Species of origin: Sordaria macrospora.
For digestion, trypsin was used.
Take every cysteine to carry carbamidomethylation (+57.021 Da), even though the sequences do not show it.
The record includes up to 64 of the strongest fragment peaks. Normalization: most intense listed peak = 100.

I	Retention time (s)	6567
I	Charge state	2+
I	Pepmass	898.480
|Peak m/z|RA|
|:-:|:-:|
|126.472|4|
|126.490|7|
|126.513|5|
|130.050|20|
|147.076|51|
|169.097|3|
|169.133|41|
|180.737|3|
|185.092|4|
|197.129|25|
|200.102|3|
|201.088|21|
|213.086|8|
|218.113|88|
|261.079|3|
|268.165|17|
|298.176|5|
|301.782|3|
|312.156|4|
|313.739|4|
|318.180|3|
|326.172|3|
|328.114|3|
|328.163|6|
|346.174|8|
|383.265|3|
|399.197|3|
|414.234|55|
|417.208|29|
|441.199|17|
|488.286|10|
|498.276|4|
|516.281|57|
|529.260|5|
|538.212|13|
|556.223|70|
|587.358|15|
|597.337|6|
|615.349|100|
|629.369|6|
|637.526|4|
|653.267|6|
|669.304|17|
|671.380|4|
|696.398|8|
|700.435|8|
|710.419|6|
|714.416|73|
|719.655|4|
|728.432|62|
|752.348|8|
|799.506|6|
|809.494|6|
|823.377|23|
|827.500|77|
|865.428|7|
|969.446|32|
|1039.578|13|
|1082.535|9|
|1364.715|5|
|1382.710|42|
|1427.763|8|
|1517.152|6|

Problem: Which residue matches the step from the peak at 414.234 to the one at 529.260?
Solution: Subtraction gives 115.026, which matches the residue mass of aspartate (D) (115.027).

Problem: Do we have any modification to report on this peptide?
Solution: No modification to report.

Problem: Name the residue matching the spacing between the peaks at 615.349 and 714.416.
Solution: Subtraction gives 99.067, which matches the residue mass of valine (V) (99.068).

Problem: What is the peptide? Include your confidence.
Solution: VPTFAVVLPDLDDPVAQ 0.99

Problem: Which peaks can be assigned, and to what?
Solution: {"147.076": "y1", "218.113": "y2", "414.234": "y4", "529.260": "y5", "969.446": "y9", "1082.535": "y10", "197.129": "b2", "298.176": "b3", "516.281": "b5", "615.349": "b6", "714.416": "b7", "827.500": "b8", "1039.578": "b10", "1382.710": "b13", "130.050": "y1-NH3", "200.102": "y2-H2O", "201.088": "y2-NH3", "597.337": "b6-H2O", "809.494": "b8-H2O", "1364.715": "b13-H2O", "169.133": "a2", "488.286": "a5", "587.358": "a6", "799.506": "a8", "185.092": "internal-PD-CO", "213.086": "internal-PD", "268.165": "internal-PVA", "312.156": "internal-DPV", "318.180": "internal-FAV", "326.172": "internal-LPD", "328.114": "internal-DDP", "328.163": "internal-PTF-H2O", "346.174": "internal-PTF", "383.265": "internal-AVVL", "441.199": "internal-PDLD", "556.223": "internal-PDLDD"}

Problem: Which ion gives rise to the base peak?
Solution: At m/z 615.349: b6, corresponding to the first 6 residues (VPTFAV), charge 1+.